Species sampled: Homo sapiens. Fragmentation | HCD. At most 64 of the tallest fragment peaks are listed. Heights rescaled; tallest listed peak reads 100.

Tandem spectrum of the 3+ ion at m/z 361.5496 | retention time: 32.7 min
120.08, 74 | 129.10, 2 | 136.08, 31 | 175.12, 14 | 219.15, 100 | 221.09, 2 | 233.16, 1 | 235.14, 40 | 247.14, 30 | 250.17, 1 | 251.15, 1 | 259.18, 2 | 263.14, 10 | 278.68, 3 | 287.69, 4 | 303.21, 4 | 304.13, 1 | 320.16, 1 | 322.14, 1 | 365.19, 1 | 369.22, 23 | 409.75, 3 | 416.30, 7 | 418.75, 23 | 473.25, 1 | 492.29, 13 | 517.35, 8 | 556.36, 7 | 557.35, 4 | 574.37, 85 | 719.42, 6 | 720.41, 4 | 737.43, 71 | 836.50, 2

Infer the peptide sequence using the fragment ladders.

For the precursor at m/z 361.5496 in charge state 3+, the neutral mass is 1081.627 Da.

With water plus a proton (19.018) as the starting point, the y ladder from the C-terminus reads:
y1 175.12: +156.10 = R
y2 303.21: +128.09 = K
y3 416.30: +113.09 = L/I
y4 517.35: +101.05 = T
y5 574.37: +57.02 = G
y6 737.43: +163.06 = Y
y7 836.50: +99.07 = V
Step from the last y ion to MH+: 246.13 = possibly F + V (order not shown)

Putting the steps together: <246.13>VYGTLKR. This is not a full sequence. Each L may be isoleucine.

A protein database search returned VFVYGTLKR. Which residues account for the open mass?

VF weighs 246.137, for the gap of 246.13.
Peptide mass: 1081.628 Da (calculated).

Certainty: almost certain, 99%
Annotated peaks:
175.12	y1 +R
303.21	y2 +K
416.30	y3 +L
517.35	y4 +T
259.18	y4++
574.37	y5 +G
287.69	y5++
737.43	y6 +Y
369.22	y6++
836.50	y7 +V
418.75	y7++
492.29	y8++ +F
247.14	b2 +VF
250.17	y4-H2O++
556.36	y5-H2O
278.68	y5-H2O++
719.42	y6-H2O
720.41	y6-NH3
409.75	y7-H2O++
219.15	a2
221.09	int. YG
235.14	int. VY-CO
263.14	int. VY
304.13	int. YGT-H2O
320.16	int. VYG
322.14	int. YGT
120.08	immonium F
136.08	immonium Y